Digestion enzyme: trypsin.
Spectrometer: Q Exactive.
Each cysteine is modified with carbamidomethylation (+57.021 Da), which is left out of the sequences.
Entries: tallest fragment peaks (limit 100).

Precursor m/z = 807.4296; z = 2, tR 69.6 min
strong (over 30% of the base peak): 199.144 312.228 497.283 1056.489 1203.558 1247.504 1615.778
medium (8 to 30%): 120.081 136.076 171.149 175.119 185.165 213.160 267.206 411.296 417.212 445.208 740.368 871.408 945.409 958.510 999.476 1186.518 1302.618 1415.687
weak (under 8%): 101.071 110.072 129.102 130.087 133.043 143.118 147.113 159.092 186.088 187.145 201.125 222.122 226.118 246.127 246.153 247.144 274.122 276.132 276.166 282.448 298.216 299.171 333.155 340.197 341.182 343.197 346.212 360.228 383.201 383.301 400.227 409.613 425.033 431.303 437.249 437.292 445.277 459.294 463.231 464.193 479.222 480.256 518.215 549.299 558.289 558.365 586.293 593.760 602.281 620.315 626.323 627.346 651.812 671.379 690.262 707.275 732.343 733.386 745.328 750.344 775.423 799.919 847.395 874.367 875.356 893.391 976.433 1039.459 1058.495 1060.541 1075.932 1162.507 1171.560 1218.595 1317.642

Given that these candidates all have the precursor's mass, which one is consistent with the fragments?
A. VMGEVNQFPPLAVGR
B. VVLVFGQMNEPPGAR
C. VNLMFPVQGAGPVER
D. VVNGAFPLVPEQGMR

Choice B, VVLVFGQMNEPPGAR.

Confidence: 99%
Marked peaks: 101.071: Q immonium, 120.081: F immonium, 171.149: a2, 175.119: y1, 185.165: int(VL-28), 186.088: int(GQ), 199.144: b2, 213.160: int(VL), 226.118: int(PGA), 246.153: y2, 247.144: int(VF), 312.228: b3, 333.155: int(FGQ), 360.228: int(LVF), 383.201: y4-17, 383.301: a4, 400.227: y4, 411.296: b4, 459.294: int(VLVF), 464.193: int(FGQM), 480.256: y5-17, 497.283: y5, 558.365: b5, 602.281: y11^2, 626.323: y6, 651.812: y12^2, 740.368: y7, 871.408: y8, 999.476: y9, 1039.459: y10-17, 1056.489: y10, 1203.558: y11, 1302.618: y12